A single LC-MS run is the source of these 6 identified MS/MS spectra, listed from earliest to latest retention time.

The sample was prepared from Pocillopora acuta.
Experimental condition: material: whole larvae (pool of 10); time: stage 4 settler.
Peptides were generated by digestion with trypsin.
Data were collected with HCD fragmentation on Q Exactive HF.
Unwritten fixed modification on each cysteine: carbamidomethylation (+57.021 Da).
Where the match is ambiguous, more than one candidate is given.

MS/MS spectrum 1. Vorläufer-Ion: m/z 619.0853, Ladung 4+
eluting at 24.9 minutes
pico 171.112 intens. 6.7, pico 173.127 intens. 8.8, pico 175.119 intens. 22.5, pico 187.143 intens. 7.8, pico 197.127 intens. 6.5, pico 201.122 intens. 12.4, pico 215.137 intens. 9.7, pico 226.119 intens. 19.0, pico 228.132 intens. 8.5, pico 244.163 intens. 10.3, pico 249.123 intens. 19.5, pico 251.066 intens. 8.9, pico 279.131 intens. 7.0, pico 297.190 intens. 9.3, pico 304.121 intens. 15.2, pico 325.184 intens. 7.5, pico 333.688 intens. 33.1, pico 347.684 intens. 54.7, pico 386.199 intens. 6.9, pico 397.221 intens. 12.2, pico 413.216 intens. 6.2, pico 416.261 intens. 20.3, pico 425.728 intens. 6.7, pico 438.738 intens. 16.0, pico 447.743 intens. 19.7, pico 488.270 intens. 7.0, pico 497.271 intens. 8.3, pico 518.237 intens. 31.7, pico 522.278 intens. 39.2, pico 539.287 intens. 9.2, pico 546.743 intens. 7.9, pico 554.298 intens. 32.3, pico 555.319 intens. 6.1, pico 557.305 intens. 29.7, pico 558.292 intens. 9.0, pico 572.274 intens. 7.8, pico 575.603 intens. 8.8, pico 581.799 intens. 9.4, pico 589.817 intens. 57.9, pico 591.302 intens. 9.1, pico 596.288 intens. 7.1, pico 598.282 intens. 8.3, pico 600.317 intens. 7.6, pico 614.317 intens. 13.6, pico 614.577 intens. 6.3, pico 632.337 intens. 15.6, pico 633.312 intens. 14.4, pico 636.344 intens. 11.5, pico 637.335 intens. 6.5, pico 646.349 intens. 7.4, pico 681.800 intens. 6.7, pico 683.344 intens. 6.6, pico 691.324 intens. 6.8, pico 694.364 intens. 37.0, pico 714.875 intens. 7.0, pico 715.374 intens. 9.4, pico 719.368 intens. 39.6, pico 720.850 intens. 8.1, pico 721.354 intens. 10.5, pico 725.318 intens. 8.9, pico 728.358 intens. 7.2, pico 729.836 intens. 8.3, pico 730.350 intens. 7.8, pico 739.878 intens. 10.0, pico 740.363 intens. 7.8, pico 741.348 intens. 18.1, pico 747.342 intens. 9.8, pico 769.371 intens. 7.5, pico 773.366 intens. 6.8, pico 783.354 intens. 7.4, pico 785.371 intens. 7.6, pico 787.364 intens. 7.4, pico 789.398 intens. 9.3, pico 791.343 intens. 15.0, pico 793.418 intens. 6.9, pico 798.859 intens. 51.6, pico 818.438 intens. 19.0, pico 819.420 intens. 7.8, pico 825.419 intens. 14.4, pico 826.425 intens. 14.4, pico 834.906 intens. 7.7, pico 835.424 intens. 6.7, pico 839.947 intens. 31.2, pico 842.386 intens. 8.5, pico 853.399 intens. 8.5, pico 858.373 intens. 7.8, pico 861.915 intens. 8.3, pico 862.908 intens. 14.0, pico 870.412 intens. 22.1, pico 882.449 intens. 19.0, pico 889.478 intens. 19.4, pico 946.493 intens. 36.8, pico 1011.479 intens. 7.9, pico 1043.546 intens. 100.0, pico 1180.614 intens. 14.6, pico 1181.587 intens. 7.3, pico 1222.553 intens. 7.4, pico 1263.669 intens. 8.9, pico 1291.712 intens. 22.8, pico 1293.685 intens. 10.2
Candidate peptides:
* RLEGTHVTVNALHPGAVSTDLQR at M+2, confident
Fragment matches:
m/z 1043.546: y10+
m/z 589.817: b11++
m/z 347.684: b6++
m/z 719.368: y6+
m/z 522.278: y10++
m/z 694.364: b6+
m/z 946.493: y9+
m/z 554.298: b10++
m/z 839.947: y16++
m/z 557.305: b5+
m/z 1291.712: b12+
m/z 175.119: y1+
m/z 416.261: y3+
m/z 447.743: b8++
m/z 889.478: y8+
m/z 818.438: y7+
m/z 226.119: int(PGA)
m/z 438.738: b8-H2O++
m/z 632.337: y5+
m/z 1180.614: y11+
m/z 201.122: int(VT)
m/z 397.221: b7++
m/z 1293.685: y12+
m/z 581.799: y11-H2O++
m/z 539.287: b5-H2O+
m/z 173.127: int(VT-CO)
m/z 228.132: int(GAV)
m/z 497.271: b9++
m/z 325.184: int(PGAV)
m/z 488.270: b9-H2O++
m/z 171.112: int(AV)

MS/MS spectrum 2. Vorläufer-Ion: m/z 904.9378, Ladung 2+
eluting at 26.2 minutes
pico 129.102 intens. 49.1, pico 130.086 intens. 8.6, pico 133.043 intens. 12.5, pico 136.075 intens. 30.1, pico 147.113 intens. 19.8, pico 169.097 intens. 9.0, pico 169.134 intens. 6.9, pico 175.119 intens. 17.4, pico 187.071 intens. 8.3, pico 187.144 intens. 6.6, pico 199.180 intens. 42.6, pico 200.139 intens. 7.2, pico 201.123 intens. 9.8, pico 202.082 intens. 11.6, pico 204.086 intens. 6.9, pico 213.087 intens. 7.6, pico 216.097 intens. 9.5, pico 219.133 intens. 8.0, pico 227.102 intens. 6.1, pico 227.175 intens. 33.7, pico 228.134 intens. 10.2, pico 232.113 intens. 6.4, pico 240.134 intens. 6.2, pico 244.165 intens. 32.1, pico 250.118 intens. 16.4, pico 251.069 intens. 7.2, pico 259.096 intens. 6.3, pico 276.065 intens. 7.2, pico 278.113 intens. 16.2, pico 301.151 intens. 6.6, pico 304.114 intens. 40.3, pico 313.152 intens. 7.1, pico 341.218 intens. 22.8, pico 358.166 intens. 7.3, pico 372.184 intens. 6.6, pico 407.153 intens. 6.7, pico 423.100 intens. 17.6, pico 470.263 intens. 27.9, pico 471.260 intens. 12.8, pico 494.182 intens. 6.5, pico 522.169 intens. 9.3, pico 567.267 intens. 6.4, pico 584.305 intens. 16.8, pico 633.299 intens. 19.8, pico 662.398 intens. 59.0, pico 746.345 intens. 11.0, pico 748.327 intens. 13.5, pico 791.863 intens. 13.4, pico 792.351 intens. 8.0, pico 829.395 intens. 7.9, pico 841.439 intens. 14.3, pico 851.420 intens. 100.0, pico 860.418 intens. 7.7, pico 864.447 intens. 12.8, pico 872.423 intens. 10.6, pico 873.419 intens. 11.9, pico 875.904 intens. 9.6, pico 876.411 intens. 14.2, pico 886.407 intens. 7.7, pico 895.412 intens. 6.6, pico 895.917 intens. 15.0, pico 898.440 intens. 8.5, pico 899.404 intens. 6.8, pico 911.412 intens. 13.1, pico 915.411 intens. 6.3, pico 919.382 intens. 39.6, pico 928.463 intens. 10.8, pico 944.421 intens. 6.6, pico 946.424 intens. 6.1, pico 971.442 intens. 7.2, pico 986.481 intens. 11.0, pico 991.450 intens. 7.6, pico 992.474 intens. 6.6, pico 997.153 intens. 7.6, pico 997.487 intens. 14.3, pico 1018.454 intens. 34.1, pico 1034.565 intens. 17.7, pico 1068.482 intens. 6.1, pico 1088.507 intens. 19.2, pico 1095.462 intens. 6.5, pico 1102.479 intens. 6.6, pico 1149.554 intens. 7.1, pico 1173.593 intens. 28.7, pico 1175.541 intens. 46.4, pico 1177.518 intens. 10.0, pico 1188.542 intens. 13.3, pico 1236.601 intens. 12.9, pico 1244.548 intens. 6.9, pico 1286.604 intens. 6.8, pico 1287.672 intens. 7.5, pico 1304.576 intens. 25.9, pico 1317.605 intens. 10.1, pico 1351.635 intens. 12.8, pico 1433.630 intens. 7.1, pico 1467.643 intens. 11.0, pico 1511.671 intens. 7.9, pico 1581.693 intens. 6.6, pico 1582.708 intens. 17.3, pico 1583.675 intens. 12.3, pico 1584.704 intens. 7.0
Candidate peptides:
* LLNYESCSGSINPEPK at M+1, confident
Fragment matches:
m/z 129.102: y1-H2O+
m/z 1175.541: y11+
m/z 199.180: a2+
m/z 227.175: b2+
m/z 244.165: y2+
m/z 136.075: Imm-Y
m/z 470.263: y4+
m/z 1304.576: y12+
m/z 341.218: b3+
m/z 147.113: y1+
m/z 1088.507: y10+
m/z 1582.708: y14+ iso1
m/z 584.305: y5+
m/z 895.917: precursor-NH3++
m/z 841.439: y8+
m/z 133.043: Imm-C(cam)
m/z 1467.643: y13+
m/z 928.463: y9+
m/z 130.086: y1-NH3+
m/z 407.153: int(NYE)
m/z 1581.693: y14+

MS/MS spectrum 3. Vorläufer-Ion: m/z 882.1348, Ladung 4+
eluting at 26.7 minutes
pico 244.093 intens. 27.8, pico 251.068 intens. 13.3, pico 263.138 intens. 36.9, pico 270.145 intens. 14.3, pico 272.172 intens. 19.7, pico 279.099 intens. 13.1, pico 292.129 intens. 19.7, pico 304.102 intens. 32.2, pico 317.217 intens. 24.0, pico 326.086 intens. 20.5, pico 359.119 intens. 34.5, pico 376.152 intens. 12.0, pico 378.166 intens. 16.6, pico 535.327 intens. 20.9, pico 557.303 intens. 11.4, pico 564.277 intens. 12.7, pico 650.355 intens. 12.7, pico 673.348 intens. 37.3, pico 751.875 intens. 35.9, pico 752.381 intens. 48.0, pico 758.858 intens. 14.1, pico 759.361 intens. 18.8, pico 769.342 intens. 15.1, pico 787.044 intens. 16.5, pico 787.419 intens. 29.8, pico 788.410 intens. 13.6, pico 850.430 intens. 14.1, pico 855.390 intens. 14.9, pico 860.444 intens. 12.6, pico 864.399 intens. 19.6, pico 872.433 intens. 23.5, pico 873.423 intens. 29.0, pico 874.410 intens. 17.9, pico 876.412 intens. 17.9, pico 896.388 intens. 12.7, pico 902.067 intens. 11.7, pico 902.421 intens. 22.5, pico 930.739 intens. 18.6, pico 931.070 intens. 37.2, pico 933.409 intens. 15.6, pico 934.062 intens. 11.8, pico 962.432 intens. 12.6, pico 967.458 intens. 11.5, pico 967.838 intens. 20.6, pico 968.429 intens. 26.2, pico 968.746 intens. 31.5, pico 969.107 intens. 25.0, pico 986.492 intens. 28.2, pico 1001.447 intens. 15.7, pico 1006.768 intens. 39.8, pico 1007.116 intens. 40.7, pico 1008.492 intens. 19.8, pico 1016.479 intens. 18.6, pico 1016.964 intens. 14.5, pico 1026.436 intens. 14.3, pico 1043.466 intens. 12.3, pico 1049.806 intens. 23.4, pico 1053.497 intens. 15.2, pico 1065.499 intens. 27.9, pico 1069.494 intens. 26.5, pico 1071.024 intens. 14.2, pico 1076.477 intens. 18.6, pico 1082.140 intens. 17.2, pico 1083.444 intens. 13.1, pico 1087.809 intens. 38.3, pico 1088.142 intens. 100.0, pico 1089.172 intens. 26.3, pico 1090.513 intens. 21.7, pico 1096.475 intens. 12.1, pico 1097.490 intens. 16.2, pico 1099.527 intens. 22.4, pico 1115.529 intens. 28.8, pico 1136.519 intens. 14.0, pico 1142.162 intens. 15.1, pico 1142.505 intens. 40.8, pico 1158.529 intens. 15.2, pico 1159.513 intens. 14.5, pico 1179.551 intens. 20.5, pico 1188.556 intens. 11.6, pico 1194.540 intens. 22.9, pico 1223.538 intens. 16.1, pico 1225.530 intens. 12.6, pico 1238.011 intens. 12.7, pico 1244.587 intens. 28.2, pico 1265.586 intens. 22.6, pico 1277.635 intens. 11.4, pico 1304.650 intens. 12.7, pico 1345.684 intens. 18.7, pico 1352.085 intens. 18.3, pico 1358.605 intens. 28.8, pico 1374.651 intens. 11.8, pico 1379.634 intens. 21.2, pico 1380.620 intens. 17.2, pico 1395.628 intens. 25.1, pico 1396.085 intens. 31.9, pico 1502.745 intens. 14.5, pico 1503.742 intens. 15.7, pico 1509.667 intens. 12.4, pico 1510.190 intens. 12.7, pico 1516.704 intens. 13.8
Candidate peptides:
* VYDQDLSEEEHFKEEEHNAEYDHDAFLGK at M+2, probable
* VYDQ[Deamidated]DLSEEEHFKEEEHNAEYDHDAFLGK at M+1, unlikely
Fragment matches, assuming the first:
m/z 1088.142: y27+++ iso1
m/z 1142.505: y28+++ iso1
m/z 1006.768: y25+++
m/z 1087.809: y27+++
m/z 931.070: y23+++ iso1
m/z 263.138: b2+
m/z 359.119: int(DQD)
m/z 787.419: y7+
m/z 1065.499: y9+
m/z 968.429: y24+++
m/z 317.217: y3+
m/z 1194.540: y10+
m/z 1265.586: y11+
m/z 902.421: y8+
m/z 1379.634: y12+
m/z 535.327: y5+
m/z 759.361: y13++ iso1
m/z 930.739: y23+++
m/z 1352.085: y22++
m/z 378.166: b3+
m/z 1158.529: y19++
m/z 1142.162: y28+++
m/z 758.858: y13++
m/z 1516.704: y13+
m/z 650.355: y6+
m/z 1509.667: y25++

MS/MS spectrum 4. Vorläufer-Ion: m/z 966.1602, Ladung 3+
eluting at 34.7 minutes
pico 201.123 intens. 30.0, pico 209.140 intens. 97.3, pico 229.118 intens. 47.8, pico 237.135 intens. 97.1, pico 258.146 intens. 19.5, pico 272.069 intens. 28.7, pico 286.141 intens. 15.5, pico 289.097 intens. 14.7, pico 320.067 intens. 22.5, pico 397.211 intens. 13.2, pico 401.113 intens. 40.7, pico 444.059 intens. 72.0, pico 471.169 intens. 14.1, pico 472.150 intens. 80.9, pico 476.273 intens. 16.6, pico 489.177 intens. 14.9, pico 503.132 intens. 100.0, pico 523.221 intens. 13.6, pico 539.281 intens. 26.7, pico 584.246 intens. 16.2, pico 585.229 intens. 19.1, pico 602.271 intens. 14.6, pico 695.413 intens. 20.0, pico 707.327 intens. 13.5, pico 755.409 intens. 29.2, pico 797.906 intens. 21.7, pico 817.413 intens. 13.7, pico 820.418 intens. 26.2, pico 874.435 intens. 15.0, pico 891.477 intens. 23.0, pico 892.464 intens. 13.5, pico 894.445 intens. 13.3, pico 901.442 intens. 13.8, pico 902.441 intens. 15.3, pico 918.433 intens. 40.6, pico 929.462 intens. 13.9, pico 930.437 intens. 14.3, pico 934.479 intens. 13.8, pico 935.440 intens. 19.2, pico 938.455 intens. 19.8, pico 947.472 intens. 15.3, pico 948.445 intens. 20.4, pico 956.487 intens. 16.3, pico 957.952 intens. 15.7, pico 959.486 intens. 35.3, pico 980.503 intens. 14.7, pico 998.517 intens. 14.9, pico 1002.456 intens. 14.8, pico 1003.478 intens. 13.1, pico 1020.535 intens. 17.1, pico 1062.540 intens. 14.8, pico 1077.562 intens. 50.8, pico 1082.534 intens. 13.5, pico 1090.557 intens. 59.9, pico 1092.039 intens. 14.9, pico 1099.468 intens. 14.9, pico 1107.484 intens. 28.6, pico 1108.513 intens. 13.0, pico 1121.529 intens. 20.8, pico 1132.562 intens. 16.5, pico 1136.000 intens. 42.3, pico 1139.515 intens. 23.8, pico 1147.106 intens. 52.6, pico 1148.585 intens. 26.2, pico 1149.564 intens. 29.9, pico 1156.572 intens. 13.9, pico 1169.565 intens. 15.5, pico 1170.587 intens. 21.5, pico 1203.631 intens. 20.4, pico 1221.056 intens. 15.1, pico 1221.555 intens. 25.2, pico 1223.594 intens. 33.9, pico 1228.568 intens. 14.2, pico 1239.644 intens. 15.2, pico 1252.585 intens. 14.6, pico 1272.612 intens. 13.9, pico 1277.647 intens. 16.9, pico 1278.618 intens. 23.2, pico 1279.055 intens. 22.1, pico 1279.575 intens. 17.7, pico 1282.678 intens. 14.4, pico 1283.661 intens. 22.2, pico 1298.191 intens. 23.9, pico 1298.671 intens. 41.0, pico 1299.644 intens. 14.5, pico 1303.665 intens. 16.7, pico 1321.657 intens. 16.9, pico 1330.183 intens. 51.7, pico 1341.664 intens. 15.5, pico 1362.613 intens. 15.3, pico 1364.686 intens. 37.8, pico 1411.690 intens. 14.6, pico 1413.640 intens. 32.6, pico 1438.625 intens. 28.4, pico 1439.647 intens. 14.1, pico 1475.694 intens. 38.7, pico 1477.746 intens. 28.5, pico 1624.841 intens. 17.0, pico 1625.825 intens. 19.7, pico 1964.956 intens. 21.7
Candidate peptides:
* QCEAILGQQELFLSKEESGATVETVK at M+2, probable
Fragment matches:
m/z 472.150: b4-NH3+
m/z 1090.557: y20++
m/z 1147.106: y21++
m/z 401.113: b3-NH3+
m/z 1364.686: y13+
m/z 959.486: precursor-H2O+++
m/z 1149.564: y11+
m/z 272.069: b2-NH3+
m/z 1477.746: y14+
m/z 1139.515: b10-H2O+
m/z 891.477: y9+
m/z 1203.631: y22++
m/z 585.229: b5-NH3+
m/z 1020.535: y10+
m/z 1624.841: y15+
m/z 1277.647: y12+
m/z 1303.665: y24++
m/z 476.273: y4+
m/z 584.246: b5-H2O+
m/z 874.435: y9-NH3+
m/z 489.177: b4+
m/z 289.097: b2+
m/z 1252.585: b11-H2O+
m/z 602.271: b5+
m/z 471.169: b4-H2O+
m/z 929.462: b16-NH3++
m/z 1003.478: y10-NH3+

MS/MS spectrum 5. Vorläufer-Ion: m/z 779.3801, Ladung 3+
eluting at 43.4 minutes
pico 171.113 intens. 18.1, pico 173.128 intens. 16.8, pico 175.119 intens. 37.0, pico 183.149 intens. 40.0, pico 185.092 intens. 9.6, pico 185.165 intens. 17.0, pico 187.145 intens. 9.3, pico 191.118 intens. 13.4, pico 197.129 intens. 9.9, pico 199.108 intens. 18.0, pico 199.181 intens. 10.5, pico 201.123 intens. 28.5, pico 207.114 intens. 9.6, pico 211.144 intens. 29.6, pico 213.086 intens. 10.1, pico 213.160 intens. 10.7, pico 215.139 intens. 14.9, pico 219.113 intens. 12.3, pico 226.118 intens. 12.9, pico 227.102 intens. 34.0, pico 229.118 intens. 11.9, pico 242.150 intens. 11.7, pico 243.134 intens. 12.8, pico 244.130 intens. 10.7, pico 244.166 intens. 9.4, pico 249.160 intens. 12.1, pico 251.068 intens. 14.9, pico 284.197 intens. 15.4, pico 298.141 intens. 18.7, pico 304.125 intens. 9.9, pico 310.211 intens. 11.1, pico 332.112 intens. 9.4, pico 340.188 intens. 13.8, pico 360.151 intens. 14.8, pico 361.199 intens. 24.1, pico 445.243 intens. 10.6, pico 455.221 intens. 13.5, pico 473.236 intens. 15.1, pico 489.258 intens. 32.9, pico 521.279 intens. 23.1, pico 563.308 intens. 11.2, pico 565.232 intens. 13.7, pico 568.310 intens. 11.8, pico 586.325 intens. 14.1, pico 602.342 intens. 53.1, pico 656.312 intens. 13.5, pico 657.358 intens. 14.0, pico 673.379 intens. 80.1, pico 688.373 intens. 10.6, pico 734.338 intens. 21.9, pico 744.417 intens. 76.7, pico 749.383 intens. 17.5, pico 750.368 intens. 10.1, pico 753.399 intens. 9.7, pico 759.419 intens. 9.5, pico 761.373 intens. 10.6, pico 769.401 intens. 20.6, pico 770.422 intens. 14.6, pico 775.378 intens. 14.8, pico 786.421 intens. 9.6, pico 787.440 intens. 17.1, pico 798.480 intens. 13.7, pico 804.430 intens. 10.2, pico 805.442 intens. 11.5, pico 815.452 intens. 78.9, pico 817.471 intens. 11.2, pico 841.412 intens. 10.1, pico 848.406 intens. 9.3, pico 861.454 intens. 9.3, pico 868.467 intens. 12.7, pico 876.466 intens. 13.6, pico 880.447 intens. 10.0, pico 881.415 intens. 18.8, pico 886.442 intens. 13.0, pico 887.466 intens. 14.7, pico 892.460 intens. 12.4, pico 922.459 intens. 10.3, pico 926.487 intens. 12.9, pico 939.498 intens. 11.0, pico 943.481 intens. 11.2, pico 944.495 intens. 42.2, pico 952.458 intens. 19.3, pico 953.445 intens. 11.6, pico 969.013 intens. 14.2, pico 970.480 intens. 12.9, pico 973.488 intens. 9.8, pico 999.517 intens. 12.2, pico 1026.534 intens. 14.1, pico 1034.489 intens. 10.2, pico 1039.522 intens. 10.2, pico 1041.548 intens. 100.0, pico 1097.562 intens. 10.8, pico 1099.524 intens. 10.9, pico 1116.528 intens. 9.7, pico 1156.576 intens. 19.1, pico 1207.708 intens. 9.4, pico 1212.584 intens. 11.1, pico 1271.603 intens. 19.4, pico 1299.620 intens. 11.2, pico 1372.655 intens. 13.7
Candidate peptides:
* SSQGLLAFGTTDDPEAAALQWR at M+2, confident
Fragment matches:
m/z 1041.548: y9+
m/z 673.379: y5+
m/z 815.452: y7+
m/z 744.417: y6+
m/z 602.342: y4+
m/z 944.495: y8+
m/z 175.119: y1+
m/z 227.102: int(PE)
m/z 489.258: y3+
m/z 361.199: y2+
m/z 521.279: y9++
m/z 1271.603: y11+
m/z 1156.576: y10+
m/z 298.141: int(PEA)
m/z 171.113: int(GL)
m/z 199.108: int(PE-CO)
m/z 284.197: int(GLL)
m/z 473.236: b5+
m/z 360.151: b4+
m/z 586.325: b6+
m/z 657.358: b7+
m/z 1372.655: y12+
m/z 455.221: b5-H2O+
m/z 191.118: int(AF-CO)
m/z 926.487: y8-H2O+
m/z 219.113: int(AF)
m/z 568.310: b6-H2O+
m/z 242.150: int(LQ)
m/z 445.243: a5+
m/z 922.459: y17-H2O++
m/z 804.430: b8+
m/z 213.086: int(DP)
m/z 185.092: int(DP-CO)
m/z 786.421: b8-H2O+
m/z 861.454: b9+

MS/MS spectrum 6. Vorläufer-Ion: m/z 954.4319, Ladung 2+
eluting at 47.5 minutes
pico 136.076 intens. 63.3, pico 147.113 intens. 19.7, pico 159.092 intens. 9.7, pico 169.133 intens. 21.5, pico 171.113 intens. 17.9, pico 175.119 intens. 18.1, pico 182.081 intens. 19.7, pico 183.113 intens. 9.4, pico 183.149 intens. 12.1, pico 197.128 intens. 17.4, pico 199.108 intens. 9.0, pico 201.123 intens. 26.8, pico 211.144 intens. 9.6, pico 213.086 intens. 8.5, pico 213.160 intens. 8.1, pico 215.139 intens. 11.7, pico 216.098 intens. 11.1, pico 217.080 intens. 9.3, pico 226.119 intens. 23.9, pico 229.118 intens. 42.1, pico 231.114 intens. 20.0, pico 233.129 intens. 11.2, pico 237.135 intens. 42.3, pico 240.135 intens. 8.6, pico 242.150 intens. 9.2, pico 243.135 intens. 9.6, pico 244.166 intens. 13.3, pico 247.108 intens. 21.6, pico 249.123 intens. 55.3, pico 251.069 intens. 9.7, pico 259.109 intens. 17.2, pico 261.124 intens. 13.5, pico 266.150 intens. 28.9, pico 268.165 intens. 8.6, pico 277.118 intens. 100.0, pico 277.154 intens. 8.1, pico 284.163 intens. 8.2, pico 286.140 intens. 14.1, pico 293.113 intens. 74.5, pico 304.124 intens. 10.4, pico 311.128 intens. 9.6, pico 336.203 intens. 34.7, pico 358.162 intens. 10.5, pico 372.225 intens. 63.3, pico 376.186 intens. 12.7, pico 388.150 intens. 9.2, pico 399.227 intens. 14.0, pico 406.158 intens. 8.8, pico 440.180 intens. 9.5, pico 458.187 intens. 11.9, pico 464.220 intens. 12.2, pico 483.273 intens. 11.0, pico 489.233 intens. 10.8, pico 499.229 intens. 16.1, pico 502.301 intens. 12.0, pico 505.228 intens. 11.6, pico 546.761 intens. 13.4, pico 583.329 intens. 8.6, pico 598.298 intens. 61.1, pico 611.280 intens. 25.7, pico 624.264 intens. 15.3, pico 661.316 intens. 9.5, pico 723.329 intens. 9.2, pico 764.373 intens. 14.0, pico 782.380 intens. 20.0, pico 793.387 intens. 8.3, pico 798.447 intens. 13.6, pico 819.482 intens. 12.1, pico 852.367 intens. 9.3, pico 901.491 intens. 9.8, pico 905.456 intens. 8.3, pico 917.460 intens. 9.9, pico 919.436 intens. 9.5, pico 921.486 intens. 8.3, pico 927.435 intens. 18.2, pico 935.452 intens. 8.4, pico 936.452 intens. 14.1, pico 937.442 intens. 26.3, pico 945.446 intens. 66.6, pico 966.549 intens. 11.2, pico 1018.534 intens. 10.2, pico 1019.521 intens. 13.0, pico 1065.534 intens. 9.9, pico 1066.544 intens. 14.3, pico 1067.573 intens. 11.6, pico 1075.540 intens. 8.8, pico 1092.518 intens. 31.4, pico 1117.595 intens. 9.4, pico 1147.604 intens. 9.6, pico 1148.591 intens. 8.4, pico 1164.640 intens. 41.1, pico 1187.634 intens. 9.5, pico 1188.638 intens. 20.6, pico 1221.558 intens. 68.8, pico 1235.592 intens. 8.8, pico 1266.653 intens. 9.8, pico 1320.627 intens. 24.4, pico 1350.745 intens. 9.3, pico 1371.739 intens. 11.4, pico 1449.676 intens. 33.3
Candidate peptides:
* VHVFDPSYFEVEFEY at M+1, confident
Fragment matches:
m/z 293.113: y2-H2O+
m/z 1221.558: b10+
m/z 945.446: b8+
m/z 136.076: Imm-Y
m/z 598.298: b5+
m/z 237.135: b2+
m/z 336.203: b3+
m/z 1449.676: b12+
m/z 1092.518: b9+
m/z 611.280: b10++
m/z 1320.627: b11+
m/z 782.380: b7+
m/z 182.081: y1+
m/z 927.435: b8-H2O+
m/z 499.229: int(HVFD)
m/z 624.264: int(PSYFE)
m/z 764.373: b7-H2O+
m/z 546.761: b9++
m/z 376.186: int(FEV)
m/z 464.220: b8-H2O++
m/z 458.187: y3+
m/z 505.228: int(FEVE)
m/z 483.273: b4+
m/z 358.162: int(EVE)
m/z 311.128: y2+
m/z 440.180: y3-H2O+
m/z 388.150: int(EFE-H2O)
m/z 406.158: int(EFE)